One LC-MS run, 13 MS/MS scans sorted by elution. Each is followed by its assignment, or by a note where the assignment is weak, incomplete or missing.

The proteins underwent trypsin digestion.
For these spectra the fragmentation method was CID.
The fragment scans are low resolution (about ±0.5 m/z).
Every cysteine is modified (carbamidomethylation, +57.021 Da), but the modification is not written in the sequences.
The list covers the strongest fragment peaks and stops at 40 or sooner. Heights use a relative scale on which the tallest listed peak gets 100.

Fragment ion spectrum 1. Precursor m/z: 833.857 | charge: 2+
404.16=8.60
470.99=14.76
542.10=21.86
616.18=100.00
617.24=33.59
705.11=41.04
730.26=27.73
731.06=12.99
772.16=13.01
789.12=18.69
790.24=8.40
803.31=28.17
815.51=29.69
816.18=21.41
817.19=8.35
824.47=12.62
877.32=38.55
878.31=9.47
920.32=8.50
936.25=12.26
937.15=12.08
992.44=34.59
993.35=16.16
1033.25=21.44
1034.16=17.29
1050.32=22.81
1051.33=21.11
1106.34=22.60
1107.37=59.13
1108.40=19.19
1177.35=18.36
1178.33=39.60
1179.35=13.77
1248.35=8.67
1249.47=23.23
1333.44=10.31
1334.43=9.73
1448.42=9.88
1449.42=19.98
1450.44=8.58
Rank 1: GTVCAAN[Deamidated]DFNPDADAK
Probability correct: 95%
Mods: deamidation on N7; Matched intensity: 66%; Cleavages seen: 10 of 15; Neutral mass: 1665.699 Da
Interpreted peaks:
404.16=8.60 <y4>
470.99=14.76 <unknown>
542.10=21.86 <b6-H2O>
616.18=100.00 <y6>
617.24=33.59 <y6 13C>
705.11=41.04 <y13 2+>
730.26=27.73 <y7>
731.06=12.99 <unknown>
772.16=13.01 <b8-H2O>
789.12=18.69 <unknown>
790.24=8.40 <b8>
803.31=28.17 <unknown>
815.51=29.69 <unknown>
816.18=21.41 <unknown>
817.19=8.35 <unknown>
824.47=12.62 <unknown>
877.32=38.55 <y8>
878.31=9.47 <y8 13C>
920.32=8.50 <b9-NH3>
936.25=12.26 <unknown>
937.15=12.08 <unknown>
992.44=34.59 <y9>
993.35=16.16 <y9 13C>
1033.25=21.44 <b10-H2O>
1034.16=17.29 <b10-H2O 13C>
1050.32=22.81 <unknown>
1051.33=21.11 <unknown>
1106.34=22.60 <unknown>
1107.37=59.13 <y10>
1108.40=19.19 <y10 13C>
1177.35=18.36 <unknown>
1178.33=39.60 <y11>
1179.35=13.77 <y11 13C>
1248.35=8.67 <unknown>
1249.47=23.23 <y12>
1333.44=10.31 <unknown>
1334.43=9.73 <unknown>
1448.42=9.88 <unknown>
1449.42=19.98 <b14>
1450.44=8.58 <b14 13C>

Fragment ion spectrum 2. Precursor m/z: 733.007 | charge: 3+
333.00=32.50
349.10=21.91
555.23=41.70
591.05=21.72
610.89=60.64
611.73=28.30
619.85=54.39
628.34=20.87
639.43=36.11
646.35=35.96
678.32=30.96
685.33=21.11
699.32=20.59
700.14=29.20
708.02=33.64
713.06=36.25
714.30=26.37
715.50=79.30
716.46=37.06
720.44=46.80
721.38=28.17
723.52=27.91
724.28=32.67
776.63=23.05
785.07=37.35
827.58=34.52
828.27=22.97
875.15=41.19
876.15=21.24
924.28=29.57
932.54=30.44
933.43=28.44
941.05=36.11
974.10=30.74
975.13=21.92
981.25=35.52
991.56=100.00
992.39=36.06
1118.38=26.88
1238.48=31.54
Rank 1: NMVHPNVICDGCNGPVVGTR as its M+1 isotope
Probability correct: 35%
Close rivals: N[Deamidated]MVHPNVICDGCNGPVVGTR, probability 15%; NMVHPN[Deamidated]VICDGCNGPVVGTR, probability 10%; another sequence or form, probability 40%
Neutral mass: 2195.999 Da (M+1 peak)
Interpreted peaks (first sequence):
333.00=32.50 <y3>
349.10=21.91 <unknown>
555.23=41.70 <unknown>
591.05=21.72 <b10 2+>
610.89=60.64 <unknown>
611.73=28.30 <unknown>
619.85=54.39 <unknown>
628.34=20.87 <y6>
639.43=36.11 <unknown>
646.35=35.96 <y12 2+>
678.32=30.96 <unknown>
685.33=21.11 <y7>
699.32=20.59 <b12 2+>
700.14=29.20 <unknown>
708.02=33.64 <unknown>
713.06=36.25 <unknown>
714.30=26.37 <unknown>
715.50=79.30 <unknown>
716.46=37.06 <unknown>
720.44=46.80 <unknown>
721.38=28.17 <unknown>
723.52=27.91 <unknown>
724.28=32.67 <unknown>
776.63=23.05 <unknown>
785.07=37.35 <b14 2+>
827.58=34.52 <unknown>
828.27=22.97 <unknown>
875.15=41.19 <unknown>
876.15=21.24 <unknown>
924.28=29.57 <unknown>
932.54=30.44 <b17 2+>
933.43=28.44 <unknown>
941.05=36.11 <unknown>
974.10=30.74 <unknown>
975.13=21.92 <unknown>
981.25=35.52 <unknown>
991.56=100.00 <unknown>
992.39=36.06 <unknown>
1118.38=26.88 <unknown>
1238.48=31.54 <unknown>

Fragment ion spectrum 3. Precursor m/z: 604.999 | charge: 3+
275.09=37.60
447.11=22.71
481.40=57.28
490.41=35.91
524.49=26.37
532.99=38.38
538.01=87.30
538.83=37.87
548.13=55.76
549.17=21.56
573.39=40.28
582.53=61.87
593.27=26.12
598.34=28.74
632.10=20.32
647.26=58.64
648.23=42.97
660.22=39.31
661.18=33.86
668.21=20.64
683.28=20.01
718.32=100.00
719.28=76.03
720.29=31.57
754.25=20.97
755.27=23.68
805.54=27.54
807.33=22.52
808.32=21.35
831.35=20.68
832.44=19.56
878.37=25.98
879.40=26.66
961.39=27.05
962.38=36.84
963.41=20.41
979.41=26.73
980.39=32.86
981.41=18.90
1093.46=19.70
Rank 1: none found
Neutral mass: 1811.975 Da

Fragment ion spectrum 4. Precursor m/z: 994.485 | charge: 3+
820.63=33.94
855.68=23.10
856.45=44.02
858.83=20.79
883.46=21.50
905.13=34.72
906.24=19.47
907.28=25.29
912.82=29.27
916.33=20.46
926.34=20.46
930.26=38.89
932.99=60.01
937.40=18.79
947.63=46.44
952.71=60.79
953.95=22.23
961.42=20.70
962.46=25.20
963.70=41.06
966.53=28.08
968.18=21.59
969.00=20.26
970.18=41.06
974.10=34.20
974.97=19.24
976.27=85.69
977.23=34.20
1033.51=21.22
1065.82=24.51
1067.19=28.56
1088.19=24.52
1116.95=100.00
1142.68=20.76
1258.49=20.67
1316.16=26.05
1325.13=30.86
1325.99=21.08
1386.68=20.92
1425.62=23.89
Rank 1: ANFEDTATYSAVATNSHGQVSTNAAVVVR as its M+1 isotope
Probability correct: 30%
Close rivals: ANFEDTATYSAVATNSHGQ[Deamidated]VSTNAAVVVR, probability 15%; ANFEDTATYSAVATN[Deamidated]SHGQVSTNAAVVVR, probability 10%; another sequence or form, probability 45%
Neutral mass: 2980.433 Da (M+1 peak)
Interpreted peaks (first sequence):
820.63=33.94 <y16 2+>
855.68=23.10 <unknown>
856.45=44.02 <unknown>
858.83=20.79 <unknown>
883.46=21.50 <unknown>
905.13=34.72 <unknown>
906.24=19.47 <unknown>
907.28=25.29 <unknown>
912.82=29.27 <unknown>
916.33=20.46 <y9>
926.34=20.46 <unknown>
930.26=38.89 <unknown>
932.99=60.01 <unknown>
937.40=18.79 <unknown>
947.63=46.44 <unknown>
952.71=60.79 <unknown>
953.95=22.23 <unknown>
961.42=20.70 <unknown>
962.46=25.20 <unknown>
963.70=41.06 <unknown>
966.53=28.08 <unknown>
968.18=21.59 <unknown>
969.00=20.26 <unknown>
970.18=41.06 <unknown>
974.10=34.20 <unknown>
974.97=19.24 <unknown>
976.27=85.69 <unknown>
977.23=34.20 <unknown>
1033.51=21.22 <unknown>
1065.82=24.51 <unknown>
1067.19=28.56 <unknown>
1088.19=24.52 <unknown>
1116.95=100.00 <y22 2+>
1142.68=20.76 <unknown>
1258.49=20.67 <unknown>
1316.16=26.05 <unknown>
1325.13=30.86 <y26 2+>
1325.99=21.08 <unknown>
1386.68=20.92 <unknown>
1425.62=23.89 <unknown>

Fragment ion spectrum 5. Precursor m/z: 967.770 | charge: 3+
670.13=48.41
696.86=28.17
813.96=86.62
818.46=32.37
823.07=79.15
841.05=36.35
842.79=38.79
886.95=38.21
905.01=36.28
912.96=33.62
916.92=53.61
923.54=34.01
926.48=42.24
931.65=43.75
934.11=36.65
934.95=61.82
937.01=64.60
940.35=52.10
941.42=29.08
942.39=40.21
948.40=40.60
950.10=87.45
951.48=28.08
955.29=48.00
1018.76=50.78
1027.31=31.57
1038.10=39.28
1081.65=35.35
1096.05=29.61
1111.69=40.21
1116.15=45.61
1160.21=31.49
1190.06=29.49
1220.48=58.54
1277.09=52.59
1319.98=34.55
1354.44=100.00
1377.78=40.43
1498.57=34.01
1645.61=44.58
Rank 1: ATN[Deamidated]HGVGQAILTSTESLCCETSSFSDK
Probability correct: 25%
Close rivals: ATNHGVGQAILTSTESLCCETSSFSDK as its M+1 isotope, probability 15%; ATNHGVGQ[Deamidated]AILTSTESLCCETSSFSDK, probability 15%; another sequence or form, probability 45%
Neutral mass: 2900.288 Da
Interpreted peaks (first sequence):
670.13=48.41 <y6>
696.86=28.17 <unknown>
813.96=86.62 <unknown>
818.46=32.37 <unknown>
823.07=79.15 <unknown>
841.05=36.35 <unknown>
842.79=38.79 <unknown>
886.95=38.21 <unknown>
905.01=36.28 <unknown>
912.96=33.62 <unknown>
916.92=53.61 <unknown>
923.54=34.01 <unknown>
926.48=42.24 <unknown>
931.65=43.75 <unknown>
934.11=36.65 <unknown>
934.95=61.82 <unknown>
937.01=64.60 <unknown>
940.35=52.10 <unknown>
941.42=29.08 <unknown>
942.39=40.21 <unknown>
948.40=40.60 <unknown>
950.10=87.45 <unknown>
951.48=28.08 <unknown>
955.29=48.00 <unknown>
1018.76=50.78 <unknown>
1027.31=31.57 <unknown>
1038.10=39.28 <unknown>
1081.65=35.35 <unknown>
1096.05=29.61 <unknown>
1111.69=40.21 <unknown>
1116.15=45.61 <unknown>
1160.21=31.49 <b22 2+>
1190.06=29.49 <unknown>
1220.48=58.54 <y10>
1277.09=52.59 <b24 2+>
1319.98=34.55 <unknown>
1354.44=100.00 <unknown>
1377.78=40.43 <b26 2+>
1498.57=34.01 <unknown>
1645.61=44.58 <unknown>

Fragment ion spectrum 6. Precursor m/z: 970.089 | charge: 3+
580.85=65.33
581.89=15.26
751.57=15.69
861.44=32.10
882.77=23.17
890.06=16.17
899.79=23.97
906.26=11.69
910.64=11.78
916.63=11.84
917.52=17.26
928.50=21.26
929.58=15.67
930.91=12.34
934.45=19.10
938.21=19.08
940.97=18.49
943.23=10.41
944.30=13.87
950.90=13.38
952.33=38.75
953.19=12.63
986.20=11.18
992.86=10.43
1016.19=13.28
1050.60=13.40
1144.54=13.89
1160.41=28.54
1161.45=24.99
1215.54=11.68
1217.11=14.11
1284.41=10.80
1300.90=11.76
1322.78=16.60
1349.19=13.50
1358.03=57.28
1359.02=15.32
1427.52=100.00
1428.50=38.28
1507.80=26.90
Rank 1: DWGEAAEAEDLGYGGGQGPLDQCQDLR as its M+1 isotope
Probability correct: 60%
Close rivals: another sequence or form, probability 40%
Neutral mass: 2907.245 Da (M+1 peak)
Interpreted peaks:
580.85=65.33 <unknown>
581.89=15.26 <unknown>
751.57=15.69 <unknown>
861.44=32.10 <unknown>
882.77=23.17 <b18 2+>
890.06=16.17 <unknown>
899.79=23.97 <unknown>
906.26=11.69 <unknown>
910.64=11.78 <unknown>
916.63=11.84 <unknown>
917.52=17.26 <y17 2+>
928.50=21.26 <unknown>
929.58=15.67 <unknown>
930.91=12.34 <b19 2+>
934.45=19.10 <y7>
938.21=19.08 <unknown>
940.97=18.49 <unknown>
943.23=10.41 <unknown>
944.30=13.87 <unknown>
950.90=13.38 <unknown>
952.33=38.75 <unknown>
953.19=12.63 <unknown>
986.20=11.18 <unknown>
992.86=10.43 <unknown>
1016.19=13.28 <unknown>
1050.60=13.40 <unknown>
1144.54=13.89 <y9>
1160.41=28.54 <unknown>
1161.45=24.99 <unknown>
1215.54=11.68 <unknown>
1217.11=14.11 <unknown>
1284.41=10.80 <unknown>
1300.90=11.76 <unknown>
1322.78=16.60 <unknown>
1349.19=13.50 <unknown>
1358.03=57.28 <b26-H2O 2+>
1359.02=15.32 <unknown>
1427.52=100.00 <unknown>
1428.50=38.28 <unknown>
1507.80=26.90 <unknown>

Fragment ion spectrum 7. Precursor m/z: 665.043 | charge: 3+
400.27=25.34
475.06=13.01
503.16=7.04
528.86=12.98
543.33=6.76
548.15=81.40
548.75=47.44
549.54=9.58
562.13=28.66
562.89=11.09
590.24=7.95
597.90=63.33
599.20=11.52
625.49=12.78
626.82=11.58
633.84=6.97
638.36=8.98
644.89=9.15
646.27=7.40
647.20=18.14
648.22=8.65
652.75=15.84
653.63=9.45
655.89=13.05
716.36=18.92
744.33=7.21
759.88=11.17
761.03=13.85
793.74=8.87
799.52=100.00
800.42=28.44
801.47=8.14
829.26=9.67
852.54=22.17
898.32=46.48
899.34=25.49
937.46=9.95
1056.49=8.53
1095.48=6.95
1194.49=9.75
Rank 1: APPSVFAQ[Deamidated]VPQAPPVLVFK
Probability correct: 55%
Close rivals: another sequence or form, probability 45%
Neutral mass: 1992.107 Da
Interpreted peaks:
400.27=25.34 <y7 2+ or b8 2+>
475.06=13.01 <unknown>
503.16=7.04 <unknown>
528.86=12.98 <unknown>
543.33=6.76 <unknown>
548.15=81.40 <y10 2+>
548.75=47.44 <unknown>
549.54=9.58 <unknown>
562.13=28.66 <b11 2+>
562.89=11.09 <unknown>
590.24=7.95 <unknown>
597.90=63.33 <y11 2+ or b12 2+>
599.20=11.52 <b6>
625.49=12.78 <unknown>
626.82=11.58 <unknown>
633.84=6.97 <unknown>
638.36=8.98 <unknown>
644.89=9.15 <unknown>
646.27=7.40 <b13 2+>
647.20=18.14 <unknown>
648.22=8.65 <unknown>
652.75=15.84 <unknown>
653.63=9.45 <unknown>
655.89=13.05 <unknown>
716.36=18.92 <unknown>
744.33=7.21 <b15 2+>
759.88=11.17 <unknown>
761.03=13.85 <unknown>
793.74=8.87 <unknown>
799.52=100.00 <y7>
800.42=28.44 <y7 13C>
801.47=8.14 <unknown>
829.26=9.67 <unknown>
852.54=22.17 <unknown>
898.32=46.48 <b9>
899.34=25.49 <b9 13C>
937.46=9.95 <unknown>
1056.49=8.53 <unknown>
1095.48=6.95 <y10>
1194.49=9.75 <b12 or y11>

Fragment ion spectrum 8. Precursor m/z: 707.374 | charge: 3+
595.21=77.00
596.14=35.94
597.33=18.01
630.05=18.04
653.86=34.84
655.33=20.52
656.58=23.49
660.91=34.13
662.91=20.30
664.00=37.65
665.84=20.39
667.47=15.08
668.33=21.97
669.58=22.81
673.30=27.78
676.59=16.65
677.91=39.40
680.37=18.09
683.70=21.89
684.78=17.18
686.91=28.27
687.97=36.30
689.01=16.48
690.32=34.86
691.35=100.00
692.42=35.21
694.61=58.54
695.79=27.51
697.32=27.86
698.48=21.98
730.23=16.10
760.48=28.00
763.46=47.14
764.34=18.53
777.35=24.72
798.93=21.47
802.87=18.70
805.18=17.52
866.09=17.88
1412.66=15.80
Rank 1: GLLDGLVN[Deamidated]GSTPMVGIPEPPR
Probability correct: 50%
Close rivals: another sequence or form, probability 50%
Neutral mass: 2119.100 Da
Interpreted peaks:
595.21=77.00 <y5>
596.14=35.94 <y5 13C>
597.33=18.01 <unknown>
630.05=18.04 <unknown>
653.86=34.84 <unknown>
655.33=20.52 <unknown>
656.58=23.49 <unknown>
660.91=34.13 <unknown>
662.91=20.30 <unknown>
664.00=37.65 <unknown>
665.84=20.39 <unknown>
667.47=15.08 <unknown>
668.33=21.97 <b7>
669.58=22.81 <y13 2+ or b14-H2O 2+>
673.30=27.78 <unknown>
676.59=16.65 <unknown>
677.91=39.40 <unknown>
680.37=18.09 <unknown>
683.70=21.89 <unknown>
684.78=17.18 <unknown>
686.91=28.27 <unknown>
687.97=36.30 <unknown>
689.01=16.48 <unknown>
690.32=34.86 <unknown>
691.35=100.00 <unknown>
692.42=35.21 <unknown>
694.61=58.54 <unknown>
695.79=27.51 <unknown>
697.32=27.86 <unknown>
698.48=21.98 <unknown>
730.23=16.10 <unknown>
760.48=28.00 <unknown>
763.46=47.14 <b16 2+>
764.34=18.53 <unknown>
777.35=24.72 <unknown>
798.93=21.47 <unknown>
802.87=18.70 <unknown>
805.18=17.52 <unknown>
866.09=17.88 <unknown>
1412.66=15.80 <b15>

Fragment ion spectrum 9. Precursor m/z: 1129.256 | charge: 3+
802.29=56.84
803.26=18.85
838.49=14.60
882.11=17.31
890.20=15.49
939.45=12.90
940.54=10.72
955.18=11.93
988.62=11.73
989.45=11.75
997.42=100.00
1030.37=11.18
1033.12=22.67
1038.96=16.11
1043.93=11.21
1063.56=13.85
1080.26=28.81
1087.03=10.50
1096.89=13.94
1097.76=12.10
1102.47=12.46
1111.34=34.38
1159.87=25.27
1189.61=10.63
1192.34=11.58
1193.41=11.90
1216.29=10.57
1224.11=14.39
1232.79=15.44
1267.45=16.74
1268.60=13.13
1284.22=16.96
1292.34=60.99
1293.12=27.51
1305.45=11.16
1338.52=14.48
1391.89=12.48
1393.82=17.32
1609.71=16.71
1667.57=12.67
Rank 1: AVDQSVLLLKPESELSPSWIYNLPGMQQNK as its M+1 isotope
Probability correct: 45%
Close rivals: AVDQSVLLLKPESELSPSWIYN[Deamidated]LPGMQQNK, probability 20%; AVDQSVLLLKPESELSPSWIYNLPGMQQN[Deamidated]K, probability 5%; another sequence or form, probability 30%
Neutral mass: 3384.746 Da (M+1 peak)
Interpreted peaks (first sequence):
802.29=56.84 <y7>
803.26=18.85 <y7 13C>
838.49=14.60 <y14 2+>
882.11=17.31 <y15 2+>
890.20=15.49 <unknown>
939.45=12.90 <b9>
940.54=10.72 <unknown>
955.18=11.93 <unknown>
988.62=11.73 <unknown>
989.45=11.75 <unknown>
997.42=100.00 <unknown>
1030.37=11.18 <unknown>
1033.12=22.67 <unknown>
1038.96=16.11 <unknown>
1043.93=11.21 <unknown>
1063.56=13.85 <unknown>
1080.26=28.81 <unknown>
1087.03=10.50 <unknown>
1096.89=13.94 <unknown>
1097.76=12.10 <unknown>
1102.47=12.46 <unknown>
1111.34=34.38 <y19 2+>
1159.87=25.27 <y20 2+>
1189.61=10.63 <unknown>
1192.34=11.58 <y10>
1193.41=11.90 <unknown>
1216.29=10.57 <unknown>
1224.11=14.39 <unknown>
1232.79=15.44 <unknown>
1267.45=16.74 <unknown>
1268.60=13.13 <unknown>
1284.22=16.96 <unknown>
1292.34=60.99 <b23 2+>
1293.12=27.51 <unknown>
1305.45=11.16 <y11>
1338.52=14.48 <unknown>
1391.89=12.48 <unknown>
1393.82=17.32 <unknown>
1609.71=16.71 <unknown>
1667.57=12.67 <unknown>

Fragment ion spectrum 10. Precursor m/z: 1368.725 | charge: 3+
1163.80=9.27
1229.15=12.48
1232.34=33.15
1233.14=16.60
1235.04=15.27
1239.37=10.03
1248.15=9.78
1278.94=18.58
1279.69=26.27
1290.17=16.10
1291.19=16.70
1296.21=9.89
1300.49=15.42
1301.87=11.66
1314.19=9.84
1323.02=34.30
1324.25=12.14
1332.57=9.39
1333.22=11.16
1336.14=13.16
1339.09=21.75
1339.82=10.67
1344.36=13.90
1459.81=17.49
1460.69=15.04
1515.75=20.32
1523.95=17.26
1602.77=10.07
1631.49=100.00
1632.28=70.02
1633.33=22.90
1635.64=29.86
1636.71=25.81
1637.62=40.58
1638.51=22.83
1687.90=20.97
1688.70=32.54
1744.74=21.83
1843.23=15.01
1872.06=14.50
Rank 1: SFQGPVLIGSAQGGVNIEDVAAENPEAIVKEPIDIVEGIK as its M+1 isotope
Probability correct: 60%
Close rivals: another sequence or form, probability 40%
Neutral mass: 4103.153 Da (M+1 peak)
Interpreted peaks:
1163.80=9.27 <unknown>
1229.15=12.48 <unknown>
1232.34=33.15 <unknown>
1233.14=16.60 <unknown>
1235.04=15.27 <unknown>
1239.37=10.03 <unknown>
1248.15=9.78 <unknown>
1278.94=18.58 <unknown>
1279.69=26.27 <unknown>
1290.17=16.10 <unknown>
1291.19=16.70 <unknown>
1296.21=9.89 <y24 2+>
1300.49=15.42 <unknown>
1301.87=11.66 <unknown>
1314.19=9.84 <unknown>
1323.02=34.30 <unknown>
1324.25=12.14 <unknown>
1332.57=9.39 <unknown>
1333.22=11.16 <unknown>
1336.14=13.16 <unknown>
1339.09=21.75 <unknown>
1339.82=10.67 <y12>
1344.36=13.90 <unknown>
1459.81=17.49 <y28 2+>
1460.69=15.04 <unknown>
1515.75=20.32 <unknown>
1523.95=17.26 <y14 or y29 2+>
1602.77=10.07 <y31 2+>
1631.49=100.00 <y32 2+>
1632.28=70.02 <unknown>
1633.33=22.90 <unknown>
1635.64=29.86 <unknown>
1636.71=25.81 <unknown>
1637.62=40.58 <unknown>
1638.51=22.83 <unknown>
1687.90=20.97 <y33 2+>
1688.70=32.54 <unknown>
1744.74=21.83 <y34 2+>
1843.23=15.01 <unknown>
1872.06=14.50 <unknown>

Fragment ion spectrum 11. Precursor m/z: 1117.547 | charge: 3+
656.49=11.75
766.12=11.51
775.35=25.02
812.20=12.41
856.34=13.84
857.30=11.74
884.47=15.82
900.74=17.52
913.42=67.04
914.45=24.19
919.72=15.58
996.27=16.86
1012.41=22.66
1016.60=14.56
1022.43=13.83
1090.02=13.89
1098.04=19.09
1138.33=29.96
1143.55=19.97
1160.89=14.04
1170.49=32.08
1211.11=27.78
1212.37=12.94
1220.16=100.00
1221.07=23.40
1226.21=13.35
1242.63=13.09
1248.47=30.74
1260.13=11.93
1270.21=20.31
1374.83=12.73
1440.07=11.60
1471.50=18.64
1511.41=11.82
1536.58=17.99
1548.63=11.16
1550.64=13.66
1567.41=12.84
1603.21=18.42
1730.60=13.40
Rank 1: SSQPEALVSLTNN[Deamidated]AVAFAPLQ[Deamidated]TLTDEEIMMK
Probability correct: 30%
Close rivals: SSQPEALVSLTN[Deamidated]NAVAFAPLQ[Deamidated]TLTDEEIMMK, probability 30%; SSQPEALVSLTN[Deamidated]N[Deamidated]AVAFAPLQTLTDEEIMMK, probability 10%; SSQPEALVSLTNNAVAFAPLQ[Deamidated]TLTDEEIMMK as its M+1 isotope, probability 5%; another sequence or form, probability 25%
Neutral mass: 3349.619 Da
Interpreted peaks (first sequence):
656.49=11.75 <unknown>
766.12=11.51 <unknown>
775.35=25.02 <y13 2+>
812.20=12.41 <unknown>
856.34=13.84 <unknown>
857.30=11.74 <unknown>
884.47=15.82 <y15 2+>
900.74=17.52 <unknown>
913.42=67.04 <unknown>
914.45=24.19 <unknown>
919.72=15.58 <unknown>
996.27=16.86 <y8 or y18-H2O 2+>
1012.41=22.66 <b10>
1016.60=14.56 <unknown>
1022.43=13.83 <unknown>
1090.02=13.89 <unknown>
1098.04=19.09 <unknown>
1138.33=29.96 <unknown>
1143.55=19.97 <unknown>
1160.89=14.04 <unknown>
1170.49=32.08 <y21 2+>
1211.11=27.78 <unknown>
1212.37=12.94 <unknown>
1220.16=100.00 <unknown>
1221.07=23.40 <unknown>
1226.21=13.35 <unknown>
1242.63=13.09 <unknown>
1248.47=30.74 <unknown>
1260.13=11.93 <unknown>
1270.21=20.31 <y23 2+>
1374.83=12.73 <unknown>
1440.07=11.60 <unknown>
1471.50=18.64 <unknown>
1511.41=11.82 <unknown>
1536.58=17.99 <unknown>
1548.63=11.16 <unknown>
1550.64=13.66 <unknown>
1567.41=12.84 <unknown>
1603.21=18.42 <b30 2+>
1730.60=13.40 <unknown>

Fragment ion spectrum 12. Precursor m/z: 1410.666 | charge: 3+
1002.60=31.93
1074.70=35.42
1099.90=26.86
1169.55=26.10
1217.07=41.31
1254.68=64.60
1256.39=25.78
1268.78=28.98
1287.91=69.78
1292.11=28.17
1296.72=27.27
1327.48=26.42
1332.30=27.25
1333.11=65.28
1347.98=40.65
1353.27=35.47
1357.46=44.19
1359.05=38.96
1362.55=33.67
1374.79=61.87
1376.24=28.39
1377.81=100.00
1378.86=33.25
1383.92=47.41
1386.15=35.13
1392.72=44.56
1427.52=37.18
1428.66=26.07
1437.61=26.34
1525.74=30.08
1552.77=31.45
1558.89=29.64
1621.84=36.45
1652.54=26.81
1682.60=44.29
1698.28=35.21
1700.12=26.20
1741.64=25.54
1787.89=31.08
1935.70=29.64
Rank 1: unknown
Neutral mass: 4228.976 Da

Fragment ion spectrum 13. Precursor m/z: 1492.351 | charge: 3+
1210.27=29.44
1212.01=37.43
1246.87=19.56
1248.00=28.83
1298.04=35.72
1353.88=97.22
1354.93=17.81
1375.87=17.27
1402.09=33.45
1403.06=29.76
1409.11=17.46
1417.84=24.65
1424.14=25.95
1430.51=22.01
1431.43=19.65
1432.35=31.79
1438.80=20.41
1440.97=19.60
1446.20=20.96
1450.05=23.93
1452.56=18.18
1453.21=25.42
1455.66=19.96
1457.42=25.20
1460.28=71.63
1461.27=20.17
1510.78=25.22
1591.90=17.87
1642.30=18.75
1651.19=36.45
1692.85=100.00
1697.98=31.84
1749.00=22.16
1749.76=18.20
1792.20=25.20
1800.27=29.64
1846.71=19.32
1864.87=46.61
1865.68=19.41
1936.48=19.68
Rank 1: TSVSEMLETLSDDDFVNVASFNSNAQDVSCFQHLVQAN[Deamidated]VR
Probability correct: 10%
Close rivals: TSVSEMLETLSDDDFVNVASFN[Deamidated]SNAQDVSCFQHLVQANVR, probability 10%; TSVSEMLETLSDDDFVNVASFNSN[Deamidated]AQDVSCFQHLVQANVR, probability 10%; TSVSEMLETLSDDDFVNVASFNSNAQDVSCFQHLVQ[Deamidated]ANVR, probability 10%; another sequence or form, probability 60%
Neutral mass: 4474.031 Da
Interpreted peaks (first sequence):
1210.27=29.44 <unknown>
1212.01=37.43 <y21 2+>
1246.87=19.56 <unknown>
1248.00=28.83 <unknown>
1298.04=35.72 <unknown>
1353.88=97.22 <y24 2+>
1354.93=17.81 <unknown>
1375.87=17.27 <unknown>
1402.09=33.45 <b26 2+>
1403.06=29.76 <unknown>
1409.11=17.46 <unknown>
1417.84=24.65 <unknown>
1424.14=25.95 <unknown>
1430.51=22.01 <unknown>
1431.43=19.65 <unknown>
1432.35=31.79 <unknown>
1438.80=20.41 <unknown>
1440.97=19.60 <unknown>
1446.20=20.96 <unknown>
1450.05=23.93 <unknown>
1452.56=18.18 <unknown>
1453.21=25.42 <unknown>
1455.66=19.96 <unknown>
1457.42=25.20 <unknown>
1460.28=71.63 <unknown>
1461.27=20.17 <unknown>
1510.78=25.22 <unknown>
1591.90=17.87 <y28 2+>
1642.30=18.75 <unknown>
1651.19=36.45 <unknown>
1692.85=100.00 <y30 2+>
1697.98=31.84 <unknown>
1749.00=22.16 <unknown>
1749.76=18.20 <unknown>
1792.20=25.20 <unknown>
1800.27=29.64 <y32 2+>
1846.71=19.32 <unknown>
1864.87=46.61 <unknown>
1865.68=19.41 <unknown>
1936.48=19.68 <unknown>